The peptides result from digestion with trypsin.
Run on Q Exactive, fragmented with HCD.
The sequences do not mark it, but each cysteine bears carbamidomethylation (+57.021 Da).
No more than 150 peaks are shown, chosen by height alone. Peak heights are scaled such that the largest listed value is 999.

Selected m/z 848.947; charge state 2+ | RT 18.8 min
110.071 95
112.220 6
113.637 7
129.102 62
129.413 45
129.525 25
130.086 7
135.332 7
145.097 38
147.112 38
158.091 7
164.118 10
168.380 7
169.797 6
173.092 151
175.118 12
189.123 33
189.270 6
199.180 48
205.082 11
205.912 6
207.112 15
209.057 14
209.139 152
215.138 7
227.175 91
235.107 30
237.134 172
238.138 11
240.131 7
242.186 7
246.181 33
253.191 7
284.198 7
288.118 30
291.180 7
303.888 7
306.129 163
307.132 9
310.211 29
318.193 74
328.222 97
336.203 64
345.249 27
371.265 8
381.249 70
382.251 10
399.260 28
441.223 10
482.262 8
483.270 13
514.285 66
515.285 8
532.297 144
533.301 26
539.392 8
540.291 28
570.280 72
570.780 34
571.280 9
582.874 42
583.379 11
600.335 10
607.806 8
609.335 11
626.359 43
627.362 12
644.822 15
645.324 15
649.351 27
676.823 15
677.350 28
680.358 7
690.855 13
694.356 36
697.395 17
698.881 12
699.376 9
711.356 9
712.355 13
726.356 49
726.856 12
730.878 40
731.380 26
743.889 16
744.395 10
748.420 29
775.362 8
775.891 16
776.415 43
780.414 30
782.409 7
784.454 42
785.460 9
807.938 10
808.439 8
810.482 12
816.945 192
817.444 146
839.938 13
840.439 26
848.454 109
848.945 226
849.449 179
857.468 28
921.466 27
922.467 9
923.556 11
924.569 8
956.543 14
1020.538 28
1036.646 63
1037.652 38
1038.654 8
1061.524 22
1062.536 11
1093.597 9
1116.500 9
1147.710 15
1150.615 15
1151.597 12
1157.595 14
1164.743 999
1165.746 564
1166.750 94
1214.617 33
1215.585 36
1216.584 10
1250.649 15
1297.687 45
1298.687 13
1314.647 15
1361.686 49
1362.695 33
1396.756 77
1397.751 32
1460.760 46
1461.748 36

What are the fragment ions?
848.945 is parent(2+) | 816.945 is parent-CH4SO(2+) | 849.449 is parent(2+) iso1 | 237.134 is b2 | 209.139 is a2 | 817.444 is parent-CH4SO(2+) iso1 | 328.222 is y3-NH3 | 110.071 is immonium H | 1396.756 is y13-CH4SO | 318.193 is b3-H2O | 336.203 is b3 | 129.102 is y1-H2O | 1361.686 is y12 | 726.356 is b13(2+) | 1460.760 is y13 | 1297.687 is y12-CH4SO | 776.415 is b7 | 730.878 is y13(2+) | 147.112 is y1 | 1214.617 is y11 | 246.181 is y2 | 1362.695 is y12 iso1 | 1397.751 is y13-CH4SO iso1 | 780.414 is y14(2+) | 748.420 is a7 | 540.291 is b5 | 1020.538 is y9 | 677.350 is b6 | 857.468 is y8-CH4SO | 345.249 is y3 | 649.351 is a6 | 921.466 is y8 | 731.380 is y13(2+) iso1 | 775.891 is b14(2+) | 1150.615 is y11-CH4SO | 676.823 is b12(2+) | 1157.595 is y10 | 956.543 is y9-CH4SO | 1298.687 is y12-CH4SO iso1 | 483.270 is b4 | 839.938 is parent-H2O(2+) | 698.881 is y13-CH4SO(2+) | 726.856 is b13(2+) iso1 | 238.138 is b2 iso1 | 600.335 is y6-CH4SO | 441.223 is internal VFGH | 1093.597 is y10-CH4SO | 922.467 is y8 iso1 | 699.376 is y13-CH4SO(2+) iso1 | 775.362 is y7-H2O | 607.806 is y11(2+) | 130.086 is y1-NH3

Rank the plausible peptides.
HVVFGHVKEGM(+15.99)DVVK
Posterior probability: 99%

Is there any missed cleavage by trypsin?
Total missed: 1 (after K8).

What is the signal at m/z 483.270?
m/z 483.270, ion b4, the first 4 residues (HVVF), charge 1+.

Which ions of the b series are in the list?
b2, b3, b4, b5, b6, b7, b12, b13 and b14.